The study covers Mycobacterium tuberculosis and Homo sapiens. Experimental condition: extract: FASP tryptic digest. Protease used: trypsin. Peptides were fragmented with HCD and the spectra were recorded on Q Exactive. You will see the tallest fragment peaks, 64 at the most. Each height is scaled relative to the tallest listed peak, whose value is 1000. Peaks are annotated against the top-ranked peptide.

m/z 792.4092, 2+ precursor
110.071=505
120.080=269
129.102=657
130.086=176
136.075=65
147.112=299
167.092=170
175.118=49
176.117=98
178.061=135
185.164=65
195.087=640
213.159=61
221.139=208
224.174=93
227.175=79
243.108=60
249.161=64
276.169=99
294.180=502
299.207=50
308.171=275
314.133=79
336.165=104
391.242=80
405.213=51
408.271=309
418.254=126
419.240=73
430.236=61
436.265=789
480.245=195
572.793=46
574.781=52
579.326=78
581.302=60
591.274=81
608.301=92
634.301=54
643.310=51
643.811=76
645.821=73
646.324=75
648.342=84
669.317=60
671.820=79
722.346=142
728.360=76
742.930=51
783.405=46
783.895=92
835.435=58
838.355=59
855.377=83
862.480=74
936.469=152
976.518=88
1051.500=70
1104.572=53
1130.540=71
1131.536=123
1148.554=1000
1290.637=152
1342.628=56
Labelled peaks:
110.071 → imm H
120.080 → imm F
129.102 → y_1-H2O+
130.086 → y_1-NH3+
147.112 → y_1+
167.092 → internal GH-CO
195.087 → internal GH
224.174 → b_2-H2O+
243.108 → internal NQ
276.169 → y_2-H2O+
294.180 → y_2+
299.207 → b_3+
308.171 → internal LGH
314.133 → internal PDT
405.213 → y_3-H2O+
408.271 → a_4+
418.254 → b_4-H2O+
419.240 → b_4-NH3+
436.265 → b_4+
480.245 → y_4+
572.793 → b_11-NH3++
574.781 → y_10++
581.302 → b_11++
591.274 → y_5-NH3+
608.301 → y_5+
634.301 → y_11-H2O++
643.310 → y_11++
643.811 → y_11++ isotope
645.821 → b_12++
646.324 → b_12++ isotope
648.342 → b_6+
669.317 → internal PDTLNQ
671.820 → y_12++
722.346 → y_6+
728.360 → y_13++
783.405 → prec-H2O++
783.895 → prec-NH3++
835.435 → y_7+
862.480 → b_8+
936.469 → y_8+
976.518 → b_9+
1051.500 → y_9+
1104.572 → b_10+
1130.540 → y_10-H2O+
1131.536 → y_10-NH3+
1148.554 → y_10+
1290.637 → b_12+
1342.628 → y_12+
Top candidate: KLGHPDTLNQGEFK (secure, 99%)
Modifications: none
Chemical formula: C70H110N20O22
Precursor mass error: -4.1 ppm
Explained intensity: 86%
Bonds covered: 13 of 13
Protein match: Protein S100-A9 (S100A9, P06702)
Species: Homo sapiens
Observed mass: 1582.804 Da
Order taken from the database: none